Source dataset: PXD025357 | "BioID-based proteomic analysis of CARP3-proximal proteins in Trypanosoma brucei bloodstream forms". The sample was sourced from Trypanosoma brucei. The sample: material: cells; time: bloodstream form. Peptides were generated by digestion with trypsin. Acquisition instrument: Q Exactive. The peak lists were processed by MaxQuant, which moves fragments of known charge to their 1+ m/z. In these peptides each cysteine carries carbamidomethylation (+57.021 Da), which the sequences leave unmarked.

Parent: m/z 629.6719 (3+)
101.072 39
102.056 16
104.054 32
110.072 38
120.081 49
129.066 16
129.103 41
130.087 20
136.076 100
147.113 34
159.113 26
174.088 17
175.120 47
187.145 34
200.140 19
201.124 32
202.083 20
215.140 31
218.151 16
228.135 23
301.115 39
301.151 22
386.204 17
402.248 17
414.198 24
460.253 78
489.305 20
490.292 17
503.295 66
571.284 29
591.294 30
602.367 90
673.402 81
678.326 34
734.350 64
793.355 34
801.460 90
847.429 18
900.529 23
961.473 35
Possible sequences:
1. ADNLVTLEMVQAVTINR - 0.99
Chemical formula: C80H139N23O27S
Error: +0.4 ppm
Intensity explained: 39%
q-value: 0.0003
Protein match: Serine/threonine-protein phosphatase (Tb05.45E22.710, Q57Z11)
Protein positions: 27-43
Species: Trypanosoma brucei
Neutral mass: 1885.994 Da
Residues whose order the peaks leave open: A1-N3, V5-M9, I15-N16
Peaks accounted for:
y5: 602.37
y7: 801.46
y6: 673.40
y4: 503.30
y1: 175.12
imm Q: 101.07
b3: 301.12
imm M: 104.05
b4: 414.20
y8: 900.53
y3: 402.25
a4: 386.20
imm E: 102.06